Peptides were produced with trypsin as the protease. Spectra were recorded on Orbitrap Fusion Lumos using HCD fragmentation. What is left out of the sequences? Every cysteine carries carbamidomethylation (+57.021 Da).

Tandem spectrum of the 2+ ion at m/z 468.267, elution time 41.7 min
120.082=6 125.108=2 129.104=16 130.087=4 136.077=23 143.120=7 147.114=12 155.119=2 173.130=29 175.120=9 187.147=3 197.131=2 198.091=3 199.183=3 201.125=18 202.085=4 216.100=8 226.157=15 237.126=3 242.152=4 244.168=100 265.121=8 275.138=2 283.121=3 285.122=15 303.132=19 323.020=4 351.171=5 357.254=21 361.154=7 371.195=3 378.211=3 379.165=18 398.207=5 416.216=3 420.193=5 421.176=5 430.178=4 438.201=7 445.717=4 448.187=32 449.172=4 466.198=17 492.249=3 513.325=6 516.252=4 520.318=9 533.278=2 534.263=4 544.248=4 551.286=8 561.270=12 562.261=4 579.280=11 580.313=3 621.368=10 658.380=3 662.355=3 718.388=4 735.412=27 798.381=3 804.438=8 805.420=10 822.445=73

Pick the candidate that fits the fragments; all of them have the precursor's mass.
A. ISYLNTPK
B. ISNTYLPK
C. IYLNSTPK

B
Matched b and y fragment ions: 5 for A, 10 for B and 3 for C.

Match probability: 99%
Assignments: 147.114 [y1] | 244.168 [y2] | 357.254 [y3] | 520.318 [y4] | 621.368 [y5] | 735.412 [y6] | 822.445 [y7] | 201.125 [b2] | 416.216 [b4] | 579.280 [b5] | 129.104 [y1-H2O] | 130.087 [y1-NH3] | 226.157 [y2-H2O] | 718.388 [y6-NH3] | 804.438 [y7-H2O] | 805.420 [y7-NH3] | 398.207 [b4-H2O] | 561.270 [b5-H2O] | 562.261 [b5-NH3] | 173.130 [a2] | 551.286 [a5] | 198.091 [int NT-H2O] | 202.085 [int SN] | 216.100 [int NT] | 237.126 [int TY-CO] | 265.121 [int TY] | 285.122 [int SNT-H2O] | 303.132 [int SNT] | 361.154 [int NTY-H2O] | 379.165 [int NTY] | 466.198 [int SNTY] | 492.249 [int NTYL] | 136.077 [immonium Y]